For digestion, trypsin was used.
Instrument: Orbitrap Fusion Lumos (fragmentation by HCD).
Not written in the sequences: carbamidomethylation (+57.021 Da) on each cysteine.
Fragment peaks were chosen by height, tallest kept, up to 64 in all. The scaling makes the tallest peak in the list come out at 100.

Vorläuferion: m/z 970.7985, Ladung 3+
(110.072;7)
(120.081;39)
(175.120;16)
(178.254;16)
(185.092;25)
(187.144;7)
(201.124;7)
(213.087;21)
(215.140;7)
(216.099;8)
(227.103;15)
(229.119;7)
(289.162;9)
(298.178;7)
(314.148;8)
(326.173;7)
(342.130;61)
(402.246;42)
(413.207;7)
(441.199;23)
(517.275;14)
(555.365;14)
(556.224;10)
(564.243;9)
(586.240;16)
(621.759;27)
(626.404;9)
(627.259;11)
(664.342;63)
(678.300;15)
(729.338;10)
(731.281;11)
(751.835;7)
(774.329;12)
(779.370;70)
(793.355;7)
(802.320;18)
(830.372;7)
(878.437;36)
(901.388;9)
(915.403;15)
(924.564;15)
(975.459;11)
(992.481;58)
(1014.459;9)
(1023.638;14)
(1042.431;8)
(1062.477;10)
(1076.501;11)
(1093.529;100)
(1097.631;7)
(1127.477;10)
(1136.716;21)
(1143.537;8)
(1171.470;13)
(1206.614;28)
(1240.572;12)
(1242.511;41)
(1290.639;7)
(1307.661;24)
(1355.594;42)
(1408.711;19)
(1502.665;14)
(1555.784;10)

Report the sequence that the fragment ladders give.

For precursor m/z 970.7985 and charge 3+: neutral mass 2909.374 Da.

y series, read from the C-terminus, starting from water plus a proton (19.018):
y1 175.120: +156.102 = R
y2 289.162: +114.042 = N
y3 402.246: +113.084 = L/I
y4 517.275: +115.029 = D
y5 664.342: +147.067 = F
y6 779.370: +115.028 = D
y7 878.437: +99.067 = V
y8 992.481: +114.044 = N
y9 1093.529: +101.048 = T
y10 1206.614: +113.085 = L/I
y11 1307.661: +101.047 = T
y12 1408.711: +101.050 = T
y13 1555.784: +147.073 = F
Last y -> MH+ (whole peptide): 1354.60 = a gap that this step does not resolve

From a start of one proton (1.007), the b ions read from the N-terminal end:
b2 213.087: +212.080 = possibly D + P (order not shown)
b3 342.130: +129.043 = E
b4 441.199: +99.069 = V
b5 556.224: +115.025 = D
b6 627.259: +71.035 = A
b7 774.329: +147.070 = F
b9 1042.431: +268.102 = possibly H + M (order not shown)
b10 1171.470: +129.039 = E
b11 1242.511: +71.041 = A
b12 1355.594: +113.083 = L/I
b13 1502.665: +147.071 = F

Sequence with mass gaps: [212.080 Da]EVDAF[268.102 Da]EALFTTLTNVDFDLNR. L = Leu or Ile.

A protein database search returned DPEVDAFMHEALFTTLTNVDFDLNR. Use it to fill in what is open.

The gap of 212.080 is DP, calculated 212.080.
The gap of 268.102 is MH, calculated 268.099.
Peptide mass: 2909.354 Da (calculated).

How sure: 90%
Annotation: y1+ 175.12 | y2+ 289.16 | y3+ 402.25 | y4+ 517.28 | y5+ 664.34 | y6+ 779.37 | y7+ 878.44 | y8+ 992.48 | y9+ 1093.53 | y10+ 1206.61 | y11+ 1307.66 | y12+ 1408.71 | y13+ 1555.78 | b2+ 213.09 | b3+ 342.13 | b4+ 441.20 | b5+ 556.22 | b6+ 627.26 | b7+ 774.33 | b9+ 1042.43 | b10+ 1171.47 | b10++ 586.24 | b11+ 1242.51 | b11++ 621.76 | b12+ 1355.59 | b12++ 678.30 | b13+ 1502.67 | b13++ 751.84 | y8-NH3+ 975.46 | y9-NH3+ 1076.50 | y11-NH3+ 1290.64 | b14-H2O++ 793.36 | a2+ 185.09 | a4+ 413.21 | internal TL-CO 187.14 | internal EV-CO 201.12 | internal TL 215.14 | internal TN 216.10 | internal PE 227.10 | internal EV 229.12 | internal PEV 326.17 | H immonium 110.07 | F immonium 120.08